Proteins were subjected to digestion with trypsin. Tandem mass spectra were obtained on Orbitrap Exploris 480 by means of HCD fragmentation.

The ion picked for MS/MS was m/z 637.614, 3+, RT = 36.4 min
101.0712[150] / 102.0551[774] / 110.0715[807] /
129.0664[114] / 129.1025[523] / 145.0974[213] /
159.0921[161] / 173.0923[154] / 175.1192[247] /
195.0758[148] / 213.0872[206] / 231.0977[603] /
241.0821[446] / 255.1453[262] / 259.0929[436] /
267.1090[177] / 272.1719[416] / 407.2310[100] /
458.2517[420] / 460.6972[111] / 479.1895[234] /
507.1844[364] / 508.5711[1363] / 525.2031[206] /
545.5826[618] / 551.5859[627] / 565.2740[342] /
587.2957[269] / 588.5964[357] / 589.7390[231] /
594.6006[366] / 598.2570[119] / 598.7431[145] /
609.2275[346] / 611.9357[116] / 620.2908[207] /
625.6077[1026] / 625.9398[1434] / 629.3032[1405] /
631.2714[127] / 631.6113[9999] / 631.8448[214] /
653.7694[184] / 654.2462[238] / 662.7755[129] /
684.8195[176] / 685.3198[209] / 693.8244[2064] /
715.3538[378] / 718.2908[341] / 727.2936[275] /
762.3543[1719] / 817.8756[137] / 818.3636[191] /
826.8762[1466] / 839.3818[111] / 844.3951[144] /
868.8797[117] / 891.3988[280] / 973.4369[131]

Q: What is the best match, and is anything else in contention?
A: EEEHEQREEQEWPR (confidence 0.99)

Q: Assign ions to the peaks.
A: {"immonium Q": 101.07, "a1": 102.06, "immonium H": 110.07, "immonium W": 159.09, "y1": 175.12, "a2": 231.10, "b2-H2O": 241.08, "y2-NH3": 255.15, "b2": 259.09, "int. EH": 267.11, "y2": 272.17, "y3": 458.25, "b7-H2O++": 460.70, "b4-H2O": 507.18, "y11+++": 508.57, "y12+++": 551.59, "y8++": 565.27, "y4": 587.30, "b9-H2O++": 589.74, "y13+++": 594.60, "b9++": 598.74, "y9++": 629.30, "p-H2O+++": 631.61, "b10-H2O++": 653.77, "b10++": 662.78, "y10-H2O++": 684.82, "y10-H2O++ isotope": 685.32, "y10++": 693.82, "y5": 715.35, "b11-H2O++": 718.29, "b11++": 727.29, "y11++": 762.35, "y12-H2O++": 817.88, "y12-NH3++": 818.36, "y12++": 826.88, "y6": 844.40, "y13++": 891.40, "y7": 973.44}